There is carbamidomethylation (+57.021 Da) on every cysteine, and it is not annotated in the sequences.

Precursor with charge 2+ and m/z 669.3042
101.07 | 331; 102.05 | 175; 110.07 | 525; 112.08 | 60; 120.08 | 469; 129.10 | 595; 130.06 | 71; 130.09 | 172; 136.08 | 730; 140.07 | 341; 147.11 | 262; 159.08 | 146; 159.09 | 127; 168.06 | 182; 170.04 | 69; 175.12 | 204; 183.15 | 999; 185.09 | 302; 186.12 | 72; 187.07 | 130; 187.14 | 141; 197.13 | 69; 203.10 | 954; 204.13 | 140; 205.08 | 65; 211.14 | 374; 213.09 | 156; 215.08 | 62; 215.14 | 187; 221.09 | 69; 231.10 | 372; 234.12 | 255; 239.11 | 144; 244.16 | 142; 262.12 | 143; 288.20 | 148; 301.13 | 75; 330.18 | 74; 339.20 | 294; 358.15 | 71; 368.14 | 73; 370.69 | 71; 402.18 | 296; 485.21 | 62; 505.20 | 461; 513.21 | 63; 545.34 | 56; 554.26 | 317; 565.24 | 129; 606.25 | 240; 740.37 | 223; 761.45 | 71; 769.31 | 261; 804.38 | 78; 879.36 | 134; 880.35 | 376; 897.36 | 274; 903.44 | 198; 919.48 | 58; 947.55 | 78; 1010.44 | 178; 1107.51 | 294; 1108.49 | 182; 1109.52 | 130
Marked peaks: 205.08 y2 +GE | 368.14 y3 +Y | 505.20 y4 +H | 606.25 y5 +T | 769.31 y6 +Y | 897.36 y7 +Q | 1010.44 y8 +L | 1107.51 y9 +P | 554.26 y9²⁺ | 231.10 b2 +TE | 187.07 y2-H2O | 879.36 y7-H2O | 880.35 y7-NH3 | 213.09 b2-H2O | 203.10 a2 | 339.20 internal PLQ | 358.15 internal HYG | 402.18 internal YTH | 565.24 internal YTHY | 740.37 internal PLQYTH | 101.07 Imm-Q | 102.05 Imm-E | 110.07 Imm-H | 136.08 Imm-Y
Matches:
* TEPLQYTHYGE [99%]
Molecular formula: C60H84N14O21; Calculated mass: 1336.5935 Da; Mass error: +0.2 ppm; Intensity explained: 50%; Bonds covered: 8 of 10; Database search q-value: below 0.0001; Protein's organism: Mytilus edulis; Order taken from the database: T1-E2, G10-E11

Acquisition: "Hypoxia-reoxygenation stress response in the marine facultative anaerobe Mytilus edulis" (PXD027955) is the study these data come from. organism=Mytilus edulis. Sample conditions: material: digestive gland mitochondria; extract: phosphoprotein enrichment; treatment: hypoxia-reoxygenation (10 min anoxia, 15 min reoxygenation). Protease: trypsin. These spectra were measured on Q Exactive.